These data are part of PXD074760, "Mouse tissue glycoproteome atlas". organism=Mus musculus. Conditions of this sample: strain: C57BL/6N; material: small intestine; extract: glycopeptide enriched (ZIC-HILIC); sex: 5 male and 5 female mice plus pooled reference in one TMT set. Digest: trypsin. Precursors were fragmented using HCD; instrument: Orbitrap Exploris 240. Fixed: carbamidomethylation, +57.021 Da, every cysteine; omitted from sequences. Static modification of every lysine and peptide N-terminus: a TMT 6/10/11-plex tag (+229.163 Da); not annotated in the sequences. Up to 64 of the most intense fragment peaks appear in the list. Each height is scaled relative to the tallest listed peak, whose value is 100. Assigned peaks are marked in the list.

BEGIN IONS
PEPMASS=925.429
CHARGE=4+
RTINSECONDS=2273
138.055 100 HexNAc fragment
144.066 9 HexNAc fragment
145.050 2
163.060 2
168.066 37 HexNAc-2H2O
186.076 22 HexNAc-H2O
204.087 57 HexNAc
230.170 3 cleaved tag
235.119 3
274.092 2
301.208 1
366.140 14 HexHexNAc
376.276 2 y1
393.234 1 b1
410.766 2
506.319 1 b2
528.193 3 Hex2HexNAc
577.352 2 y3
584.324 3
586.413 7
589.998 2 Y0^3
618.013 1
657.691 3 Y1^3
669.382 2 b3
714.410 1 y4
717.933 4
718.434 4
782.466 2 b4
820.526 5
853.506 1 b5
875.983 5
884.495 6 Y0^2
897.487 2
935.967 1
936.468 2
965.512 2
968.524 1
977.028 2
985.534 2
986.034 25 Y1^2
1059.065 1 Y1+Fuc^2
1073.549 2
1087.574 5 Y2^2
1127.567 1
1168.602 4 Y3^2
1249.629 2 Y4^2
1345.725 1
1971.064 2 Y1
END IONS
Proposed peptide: YLYLASN(HexNAc4Hex6Fuc1)HSNK
Probability: 90%
Calculated mass: 3697.6645 Da
Intensity explained: 84%
Protein: Amine oxidase [copper-containing] 3 (Aoc3, O70423)
Taxon: Mus musculus
Order not fixed by the main ion series: S6-N7, S9-N10